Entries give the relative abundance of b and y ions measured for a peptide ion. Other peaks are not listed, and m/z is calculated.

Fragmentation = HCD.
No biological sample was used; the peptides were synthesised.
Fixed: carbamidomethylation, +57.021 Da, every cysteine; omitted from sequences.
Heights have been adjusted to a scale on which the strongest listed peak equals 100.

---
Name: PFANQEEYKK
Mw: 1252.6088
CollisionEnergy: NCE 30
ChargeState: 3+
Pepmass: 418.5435
ions:
  147.113: 77  # y1
  219.639: 15  # y3(2+)
  245.128: 99  # b2
  275.208: 63  # y2
  316.166: 97  # b3
  348.682: 3  # y5(2+)
  412.711: 4  # y6(2+)
  430.208: 96  # b4
  438.271: 91  # y3
  469.733: 34  # y7(2+)
  505.251: 55  # y8(2+)
  558.267: 41  # b5
  567.314: 100  # y4
  578.785: 49  # y9(2+)
  687.310: 9  # b6
  696.356: 71  # y5
  816.352: 5  # b7
  824.415: 19  # y6
  938.458: 33  # y7
  1009.495: 16  # y8

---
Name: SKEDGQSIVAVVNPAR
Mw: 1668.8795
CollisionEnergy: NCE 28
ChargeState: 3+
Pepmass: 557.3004
ions:
  175.119: 4  # y1
  216.134: 5  # b2
  278.664: 5  # y5(2+)
  328.198: 4  # y6(2+)
  343.209: 27  # y3
  363.716: 3  # y7(2+)
  366.662: 6  # b7(2+)
  413.251: 5  # y8(2+)
  423.204: 9  # b8(2+)
  457.252: 59  # y4
  460.204: 2  # b4
  472.738: 10  # b9(2+)
  508.256: 12  # b10(2+)
  556.320: 89  # y5
  557.791: 11  # b11(2+)
  645.284: 10  # b6
  655.389: 59  # y6
  726.426: 100  # y7
  732.316: 29  # b7
  825.494: 55  # y8
  845.400: 45  # b8
  944.468: 20  # b9
  1015.505: 28  # b10
  1114.574: 13  # b11

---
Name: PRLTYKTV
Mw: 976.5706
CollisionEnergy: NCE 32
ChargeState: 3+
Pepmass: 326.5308
ions:
  118.086: 20  # y1
  127.584: 4  # b2(2+)
  219.134: 13  # y2
  254.161: 100  # b2
  347.229: 13  # y3
  367.245: 13  # b3
  430.753: 8  # b7(2+)
  468.293: 24  # b4
  631.356: 23  # b5
  759.451: 5  # b6

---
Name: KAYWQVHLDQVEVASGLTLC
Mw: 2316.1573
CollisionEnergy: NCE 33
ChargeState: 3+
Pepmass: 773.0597
ions:
  179.048: 100  # y1
  200.139: 2  # b2
  292.133: 27  # y2
  363.203: 2  # b3
  393.180: 2  # y3
  457.238: 3  # b7(2+)
  571.293: 7  # b9(2+)
  635.322: 20  # b10(2+)
  677.341: 3  # b5
  684.857: 19  # b11(2+)
  749.378: 47  # b12(2+)
  776.409: 7  # b6
  798.912: 23  # b13(2+)
  820.423: 3  # y8
  834.431: 12  # b14(2+)
  877.947: 3  # b15(2+)
  906.457: 6  # b16(2+)
  913.468: 5  # b7
  1026.552: 4  # b8
  1141.579: 4  # b9
  1269.637: 4  # b10
  1368.706: 3  # b11
  1497.749: 3  # b12
  1596.817: 2  # b13

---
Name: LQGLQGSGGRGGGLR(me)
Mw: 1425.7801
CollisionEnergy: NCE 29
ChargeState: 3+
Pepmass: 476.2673
ions:
  189.135: 1  # y1
  242.150: 8  # b2
  299.171: 5  # b3
  372.217: 1  # y8(2+)
  415.733: 2  # y9(2+)
  444.244: 15  # y10(2+)
  508.273: 17  # y11(2+)
  564.815: 7  # y12(2+)
  593.326: 100  # y13(2+)
  657.355: 10  # y14(2+)

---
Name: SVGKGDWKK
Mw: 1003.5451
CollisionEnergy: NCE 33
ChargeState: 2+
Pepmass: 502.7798
ions:
  147.113: 36  # y1
  187.108: 25  # b2
  244.129: 3  # b3
  275.208: 11  # y2
  372.224: 2  # b4
  381.219: 4  # y6(2+)
  409.730: 40  # y7(2+)
  429.246: 3  # b5
  459.264: 13  # y8(2+)
  461.287: 25  # y3
  544.273: 37  # b6
  576.314: 3  # y4
  633.336: 42  # y5
  730.352: 10  # b7
  761.430: 11  # y6
  818.452: 100  # y7
  858.447: 11  # b8

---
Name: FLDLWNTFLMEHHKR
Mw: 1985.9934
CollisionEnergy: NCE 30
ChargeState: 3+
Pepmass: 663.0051
ions:
  175.119: 18  # y1
  261.160: 34  # b2
  303.214: 7  # y2
  376.187: 43  # b3
  419.211: 2  # y6(2+)
  440.273: 13  # y3
  475.753: 2  # y7(2+)
  549.287: 5  # y8(2+)
  577.332: 17  # y4
  599.811: 14  # y9(2+)
  656.833: 35  # y10(2+)
  675.350: 2  # b5
  706.374: 15  # y5
  749.872: 56  # y11(2+)
  806.414: 29  # y12(2+)
  837.415: 23  # y6
  863.928: 100  # y13(2+)
  920.470: 22  # y14(2+)
  950.499: 23  # y7
  1097.567: 16  # y8
  1198.615: 11  # y9
  1312.658: 8  # y10

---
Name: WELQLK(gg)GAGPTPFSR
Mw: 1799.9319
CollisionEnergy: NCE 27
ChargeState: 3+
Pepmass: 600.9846
ions:
  175.119: 4  # y1
  253.640: 14  # y4(2+)
  262.151: 6  # y2
  316.129: 69  # b2
  352.690: 35  # y6(2+)
  381.201: 14  # y7(2+)
  409.219: 5  # y3
  416.719: 2  # y8(2+)
  429.213: 18  # b3
  445.230: 7  # y9(2+)
  456.751: 3  # b6(2+)
  506.272: 100  # y4
  520.780: 2  # b8(2+)
  549.291: 2  # b9(2+)
  557.272: 25  # b4
  566.299: 39  # y10(2+)
  607.320: 17  # y5
  622.841: 34  # y11(2+)
  648.341: 2  # b11(2+)
  670.356: 23  # b5
  686.870: 18  # y12(2+)
  704.373: 77  # y6
  743.412: 76  # y13(2+)
  761.394: 99  # y7
  807.934: 23  # y14(2+)
  832.431: 21  # y8
  889.453: 83  # y9
  912.494: 8  # b6
  969.515: 4  # b7
  1040.552: 7  # b8
  1097.574: 8  # b9
  1131.591: 10  # y10
  1244.675: 7  # y11

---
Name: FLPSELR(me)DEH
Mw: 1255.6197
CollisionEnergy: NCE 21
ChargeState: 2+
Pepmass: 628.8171
ions:
  156.077: 3  # y1
  261.160: 7  # b2
  285.119: 3  # y2
  498.741: 100  # y8(2+)
  555.283: 3  # y9(2+)
  683.347: 1  # y5
  899.422: 1  # y7
  972.515: 4  # b8
  996.474: 16  # y8
  1101.557: 4  # b9

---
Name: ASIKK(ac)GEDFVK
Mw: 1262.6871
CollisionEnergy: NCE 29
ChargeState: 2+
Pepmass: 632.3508
ions:
  147.113: 68  # y1
  159.076: 11  # b2
  246.181: 26  # y2
  272.160: 9  # b3
  393.250: 36  # y3
  436.230: 5  # b8(2+)
  496.774: 60  # y8(2+)
  508.277: 12  # y4
  509.764: 5  # b9(2+)
  553.316: 65  # y9(2+)
  596.832: 52  # y10(2+)
  694.341: 100  # y6
  756.425: 11  # b7
  864.446: 14  # y7
  871.452: 36  # b8
  992.541: 58  # y8
  1018.520: 28  # b9
  1105.625: 15  # y9

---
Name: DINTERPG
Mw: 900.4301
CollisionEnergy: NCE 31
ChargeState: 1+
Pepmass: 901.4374
ions:
  173.092: 15  # y2
  229.118: 9  # b2
  329.193: 31  # y3
  343.161: 14  # b3
  444.209: 16  # b4
  458.236: 7  # y4
  559.283: 6  # y5
  573.251: 4  # b5
  673.326: 6  # y6
  729.353: 57  # b6
  786.410: 100  # y7
  826.405: 4  # b7

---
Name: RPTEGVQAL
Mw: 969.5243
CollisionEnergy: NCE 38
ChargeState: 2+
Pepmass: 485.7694
ions:
  132.102: 60  # y1
  203.139: 29  # y2
  242.629: 2  # b4(2+)
  254.161: 6  # b2
  271.140: 4  # b5(2+)
  320.674: 7  # b6(2+)
  355.209: 3  # b3
  420.222: 3  # b8(2+)
  484.251: 15  # b4
  541.273: 100  # b5
  640.341: 92  # b6
  768.400: 63  # b7
  839.437: 16  # b8